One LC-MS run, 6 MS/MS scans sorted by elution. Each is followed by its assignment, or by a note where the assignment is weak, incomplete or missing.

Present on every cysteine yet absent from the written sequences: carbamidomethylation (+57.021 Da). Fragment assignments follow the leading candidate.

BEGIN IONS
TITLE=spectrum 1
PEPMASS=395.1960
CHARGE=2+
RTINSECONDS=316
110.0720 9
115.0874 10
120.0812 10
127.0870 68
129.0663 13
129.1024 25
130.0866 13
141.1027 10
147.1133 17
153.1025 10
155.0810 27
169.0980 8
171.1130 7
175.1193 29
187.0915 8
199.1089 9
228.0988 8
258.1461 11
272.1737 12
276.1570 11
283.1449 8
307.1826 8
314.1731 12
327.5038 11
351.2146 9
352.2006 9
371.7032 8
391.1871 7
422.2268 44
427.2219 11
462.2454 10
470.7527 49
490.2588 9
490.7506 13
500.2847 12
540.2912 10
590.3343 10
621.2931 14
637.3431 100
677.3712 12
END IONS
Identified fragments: 129.1024 y1-H2O | 147.1133 y1 | 621.2931 y5 | 130.0866 y1-NH3 | 276.1570 y2 | 258.1461 y2-H2O | 141.1027 a2 | 490.2588 y4 | 169.0980 b2 | 391.1871 y3
Sequence: APMVDEK
Match probability: 0.90
Explained intensity: 18%
Cleavages seen: 5 of 6
Protein: Metal cation symporter ZIP14 (SLC39A14, Q15043)

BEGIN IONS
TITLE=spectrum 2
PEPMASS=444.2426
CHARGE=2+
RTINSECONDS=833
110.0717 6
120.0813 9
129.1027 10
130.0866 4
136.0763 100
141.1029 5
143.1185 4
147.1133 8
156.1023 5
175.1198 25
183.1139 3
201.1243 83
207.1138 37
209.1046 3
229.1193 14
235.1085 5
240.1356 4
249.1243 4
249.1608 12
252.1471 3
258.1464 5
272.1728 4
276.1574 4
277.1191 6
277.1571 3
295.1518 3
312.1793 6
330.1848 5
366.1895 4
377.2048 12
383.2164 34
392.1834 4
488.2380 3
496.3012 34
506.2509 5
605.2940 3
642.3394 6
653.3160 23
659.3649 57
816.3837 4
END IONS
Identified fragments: 136.0763 imm. Y | 201.1243 a2 | 659.3649 y5 | 496.3012 y4 | 383.2164 y3 | 175.1198 y1 | 229.1193 b2 | 249.1608 internal IY-CO | 110.0717 imm. H | 312.1793 y2 | 642.3394 y5-NH3 | 330.1848 y5 2+ | 392.1834 b3 | 366.1895 y3-NH3 | 277.1571 internal IY | 209.1046 internal AH | 295.1518 y2-NH3
Sequence: DIYLAHR
Match probability: 0.95
Explained intensity: 71%
Cleavages seen: 5 of 6
Protein: Sphingomyelin phosphodiesterase 2 (SMPD2, O60906)
Likely co-fragmented peptide: AYFETEK, 2+, precursor 444.21. Ions: 147.1133 y1 | 235.1085 b2 | 276.1574 y2 | 377.2048 y3 | 506.2509 y4 | 653.3160 y5 | 816.3837 y6

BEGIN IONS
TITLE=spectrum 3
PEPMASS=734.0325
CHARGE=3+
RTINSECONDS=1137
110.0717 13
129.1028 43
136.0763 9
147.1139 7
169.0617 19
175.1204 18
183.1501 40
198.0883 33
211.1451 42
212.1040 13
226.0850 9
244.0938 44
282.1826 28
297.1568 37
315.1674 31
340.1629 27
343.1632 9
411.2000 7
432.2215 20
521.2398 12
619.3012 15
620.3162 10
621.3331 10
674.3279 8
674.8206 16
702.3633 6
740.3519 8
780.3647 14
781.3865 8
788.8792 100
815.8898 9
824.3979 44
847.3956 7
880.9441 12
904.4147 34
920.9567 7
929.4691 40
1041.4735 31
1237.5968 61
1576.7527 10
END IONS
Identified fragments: 788.8792 y14 2+ | 1237.5968 y11 | 244.0938 b3 | 824.3979 y15 2+ | 211.1451 internal PL | 183.1501 internal PL-CO | 929.4691 y17 2+ | 904.4147 y8 | 315.1674 a4 | 1041.4735 y9 | 282.1826 internal PLA | 340.1629 internal PNQ | 432.2215 y3 | 169.0617 b2-H2O | 175.1204 y1 | 674.8206 y12-NH3 2+ | 619.3012 y11 2+ | 780.3647 y14-NH3 2+ | 110.0717 imm. H | 212.1040 internal PN | 521.2398 y9 2+ | 880.9441 y16 2+ | 620.3162 internal PVHGTQ | 1576.7527 y14 | 621.3331 internal PLAPNQ | 226.0850 b3-H2O | 815.8898 y15-NH3 2+ | 343.1632 b4 | 674.3279 y12-H2O 2+ | 740.3519 y13 2+ | 411.2000 internal APNQ | 847.3956 y7 | 920.9567 y17-NH3 2+
Sequence: EGGVPLAPNQPVHGTQADQER
Match probability: 0.99
Explained intensity: 84%
Cleavages seen: 12 of 20
Protein: Autophagy-related protein 13 (ATG13, O75143)

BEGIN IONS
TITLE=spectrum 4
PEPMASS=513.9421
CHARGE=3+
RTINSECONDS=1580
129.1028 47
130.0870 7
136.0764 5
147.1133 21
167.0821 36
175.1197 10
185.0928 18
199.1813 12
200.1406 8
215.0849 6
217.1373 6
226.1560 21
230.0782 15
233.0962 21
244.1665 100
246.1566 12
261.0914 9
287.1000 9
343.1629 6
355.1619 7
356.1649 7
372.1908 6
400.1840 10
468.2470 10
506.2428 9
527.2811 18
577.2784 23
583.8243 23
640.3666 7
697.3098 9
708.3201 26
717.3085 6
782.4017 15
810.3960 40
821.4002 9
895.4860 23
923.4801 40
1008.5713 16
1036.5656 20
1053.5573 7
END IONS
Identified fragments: 244.1665 y2 | 129.1028 y1-H2O | 583.8243 y10 2+ | 226.1560 y2-H2O | 147.1133 y1 | 233.0962 a2 | 527.2811 y9 2+ | 261.0914 b2 | 356.1649 b3-H2O | 1053.5573 y9 | 640.3666 y11 2+ | 130.0870 y1-NH3
Sequence: EMILCDRPPAIPK
Match probability: 0.90
Explained intensity: 41%
Cleavages seen: 5 of 12
Protein: RB1-inducible coiled-coil protein 1 (RB1CC1, Q8TDY2)

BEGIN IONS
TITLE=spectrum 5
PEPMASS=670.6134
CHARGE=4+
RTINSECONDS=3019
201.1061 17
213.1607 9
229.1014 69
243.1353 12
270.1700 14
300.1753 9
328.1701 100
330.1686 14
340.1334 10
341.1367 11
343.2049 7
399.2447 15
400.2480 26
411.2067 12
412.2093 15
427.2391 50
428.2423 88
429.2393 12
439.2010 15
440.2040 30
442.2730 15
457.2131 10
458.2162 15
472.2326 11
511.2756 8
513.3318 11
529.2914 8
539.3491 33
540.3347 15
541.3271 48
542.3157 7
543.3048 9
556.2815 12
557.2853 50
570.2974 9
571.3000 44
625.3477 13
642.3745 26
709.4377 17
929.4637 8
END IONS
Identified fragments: 709.4377 y7 | 442.2730 y4 | 270.1700 y5 2+ | 472.2326 b4 | 929.4637 b16 2+
Sequence: VDKEALALCTDRDLQEIGIPLGPR
Match probability: 0.60

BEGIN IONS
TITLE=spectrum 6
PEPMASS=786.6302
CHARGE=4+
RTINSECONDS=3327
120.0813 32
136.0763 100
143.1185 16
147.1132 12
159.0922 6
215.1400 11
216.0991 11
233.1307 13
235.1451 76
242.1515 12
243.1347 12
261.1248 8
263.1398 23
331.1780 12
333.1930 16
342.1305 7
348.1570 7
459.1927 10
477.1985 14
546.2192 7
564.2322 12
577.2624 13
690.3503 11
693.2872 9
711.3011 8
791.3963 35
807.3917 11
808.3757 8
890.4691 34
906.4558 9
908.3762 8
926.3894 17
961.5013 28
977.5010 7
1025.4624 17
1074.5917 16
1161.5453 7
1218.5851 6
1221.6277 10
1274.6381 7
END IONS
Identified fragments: 136.0763 imm. Y | 235.1451 a2 | 791.3963 y6 | 890.4691 y7 | 120.0813 imm. F | 961.5013 y8 | 263.1398 b2 | 1074.5917 y9 | 333.1930 y2 | 477.1985 internal PYSE | 577.2624 y4 | 233.1307 internal PY-CO | 243.1347 internal LE | 564.2322 internal PYSES | 147.1132 y1 | 690.3503 y5 | 215.1400 internal TL | 216.0991 internal SQ | 1221.6277 y10 | 261.1248 internal PY | 711.3011 internal PYSESF | 348.1570 internal PYS | 159.0922 imm. W
Sequence: YVPYSESFSQVLEETYM[Oxidation]LAVTLDEWK
Match probability: 0.90
Explained intensity: 75%
Cleavages seen: 10 of 25
Protein: Triacylglycerol hydrolase DDHD2 (DDHD2, O94830)

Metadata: Species of origin: Homo sapiens. The study sought to define the protein interaction partners of DDHD2, whose mutation causes spastic paraplegia type 54. FLAG-tagged DDHD2 was transiently expressed in 293T cells treated with oleic acid, immunoprecipitated with anti-FLAG beads, and the co-purified proteins were identified by mass spectrometry. Recorded for this sample: strain: 293T; material: cell lysate; genotype: FLAG-DDHD2 overexpression; treatment: oleic acid; extract: anti-FLAG immunoprecipitation. Protein cleavage by trypsin. Tandem mass spectra were obtained on Orbitrap Fusion Lumos by means of HCD fragmentation.